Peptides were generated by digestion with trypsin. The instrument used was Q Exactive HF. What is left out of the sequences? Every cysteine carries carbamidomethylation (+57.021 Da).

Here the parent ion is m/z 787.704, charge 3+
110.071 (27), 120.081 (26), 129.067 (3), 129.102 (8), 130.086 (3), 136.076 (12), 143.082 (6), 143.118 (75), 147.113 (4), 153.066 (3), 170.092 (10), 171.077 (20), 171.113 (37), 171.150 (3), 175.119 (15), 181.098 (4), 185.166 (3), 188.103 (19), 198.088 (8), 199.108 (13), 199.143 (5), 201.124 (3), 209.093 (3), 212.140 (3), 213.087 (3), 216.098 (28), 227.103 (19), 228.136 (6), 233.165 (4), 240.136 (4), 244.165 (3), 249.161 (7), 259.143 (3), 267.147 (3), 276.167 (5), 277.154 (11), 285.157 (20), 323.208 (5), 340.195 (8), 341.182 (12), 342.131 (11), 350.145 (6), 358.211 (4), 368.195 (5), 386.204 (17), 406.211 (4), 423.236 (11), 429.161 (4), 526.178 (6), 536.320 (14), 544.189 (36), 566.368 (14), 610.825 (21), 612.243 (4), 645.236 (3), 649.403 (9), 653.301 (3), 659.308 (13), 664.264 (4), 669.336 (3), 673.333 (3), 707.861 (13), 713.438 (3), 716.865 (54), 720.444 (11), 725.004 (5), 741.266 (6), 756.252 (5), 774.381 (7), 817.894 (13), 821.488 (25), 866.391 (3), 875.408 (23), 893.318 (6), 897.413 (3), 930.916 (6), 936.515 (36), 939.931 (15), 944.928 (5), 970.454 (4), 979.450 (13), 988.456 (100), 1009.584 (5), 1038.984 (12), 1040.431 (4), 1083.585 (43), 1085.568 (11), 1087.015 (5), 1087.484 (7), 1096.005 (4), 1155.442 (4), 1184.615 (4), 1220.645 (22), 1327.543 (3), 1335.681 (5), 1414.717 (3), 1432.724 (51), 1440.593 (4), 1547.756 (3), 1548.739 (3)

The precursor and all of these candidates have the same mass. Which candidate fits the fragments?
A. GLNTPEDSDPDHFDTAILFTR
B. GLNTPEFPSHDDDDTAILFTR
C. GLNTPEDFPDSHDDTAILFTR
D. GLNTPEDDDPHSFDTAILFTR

A, GLNTPEDSDPDHFDTAILFTR. b and y ions matched to peaks: 25 for A, 16 for B, 17 for C and 18 for D.

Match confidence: confident, 99%
Marked peaks:
988.456,y17++
143.118,a2+
716.865,y12++
1432.724,y12+
1083.585,y9+
171.113,b2+
936.515,y8+
544.189,int PEDSD
216.098,int NT
110.071,imm. H
120.081,imm. F
821.488,y7+
875.408,y15++
1220.645,y10+
610.825,y10++
285.157,b3+
188.103,int NT-CO
227.103,int PE
386.204,b4+
175.119,y1+
939.931,y16++
536.320,y4+
199.108,int TP
817.894,y14++
707.861,y12-H2O++
979.450,y17-H2O++
1038.984,y18++
423.236,y3+
342.131,int PED
720.444,y6+
649.403,y5+
198.088,int NT-H2O
1087.484,y19-NH3++
774.381,y13++
228.136,int LN
350.145,int PDH
276.167,y2+
1335.681,y11+
368.195,b4-H2O+
612.243,int PDHFD
358.211,a4+
429.161,int PEDS
181.098,int TP-H2O
406.211,y3-NH3+
1096.005,y19++
267.147,b3-H2O+
259.143,y2-NH3+
209.093,int PE-H2O
1414.717,y12-H2O+
213.087,int DP
1547.756,y13+